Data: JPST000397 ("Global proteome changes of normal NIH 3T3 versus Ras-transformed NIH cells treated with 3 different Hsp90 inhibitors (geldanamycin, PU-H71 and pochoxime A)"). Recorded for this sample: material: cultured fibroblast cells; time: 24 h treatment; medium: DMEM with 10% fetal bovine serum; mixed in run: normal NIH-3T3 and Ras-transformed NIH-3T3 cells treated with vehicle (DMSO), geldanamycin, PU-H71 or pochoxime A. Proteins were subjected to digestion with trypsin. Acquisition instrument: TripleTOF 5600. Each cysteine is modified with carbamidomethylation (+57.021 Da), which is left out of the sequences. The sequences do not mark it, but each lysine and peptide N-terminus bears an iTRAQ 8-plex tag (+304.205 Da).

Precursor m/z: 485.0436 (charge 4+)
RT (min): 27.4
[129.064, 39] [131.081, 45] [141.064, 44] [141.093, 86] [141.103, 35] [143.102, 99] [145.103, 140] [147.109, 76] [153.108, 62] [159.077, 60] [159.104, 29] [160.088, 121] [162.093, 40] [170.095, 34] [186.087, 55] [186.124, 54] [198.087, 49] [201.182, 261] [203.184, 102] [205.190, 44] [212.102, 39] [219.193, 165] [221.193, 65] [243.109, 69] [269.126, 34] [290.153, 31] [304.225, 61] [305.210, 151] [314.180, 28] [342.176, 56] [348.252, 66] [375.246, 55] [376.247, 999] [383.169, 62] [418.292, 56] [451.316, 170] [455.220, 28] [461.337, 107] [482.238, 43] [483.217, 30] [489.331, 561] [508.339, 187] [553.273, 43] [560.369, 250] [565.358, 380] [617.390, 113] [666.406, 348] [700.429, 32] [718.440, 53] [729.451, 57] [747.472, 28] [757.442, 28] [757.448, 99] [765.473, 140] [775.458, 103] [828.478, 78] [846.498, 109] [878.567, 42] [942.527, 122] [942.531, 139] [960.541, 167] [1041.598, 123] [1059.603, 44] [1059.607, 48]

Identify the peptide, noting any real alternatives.
AIAGTGANVIVTGGK, near certain, 99%

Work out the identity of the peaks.
129.064 [AG internal], 131.081 [GT-CO internal], 141.064 [GT-H2O internal], 159.077 [GT internal], 186.087 [AN internal], 243.109 [GAN internal], 305.210 [intact tag], 342.176 [GANV internal], 348.252 [a1], 376.247 [b1], 451.316 [y1], 461.337 [a2], 489.331 [b2], 508.339 [y2], 560.369 [b3], 565.358 [y3], 617.390 [b4], 666.406 [y4], 700.429 [b5-H2O], 718.440 [b5], 747.472 [y5-H2O], 757.448 [b6-H2O], 765.473 [y5], 775.458 [b6], 828.478 [b7-H2O], 846.498 [b7], 878.567 [y6], 942.531 [b8-H2O], 960.541 [b8], 1041.598 [b9-H2O], 1059.607 [b9]

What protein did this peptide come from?
T-complex protein 1 subunit theta (Cct8, P42932), residues 282 to 296; it is shared, with other genes numbering 1.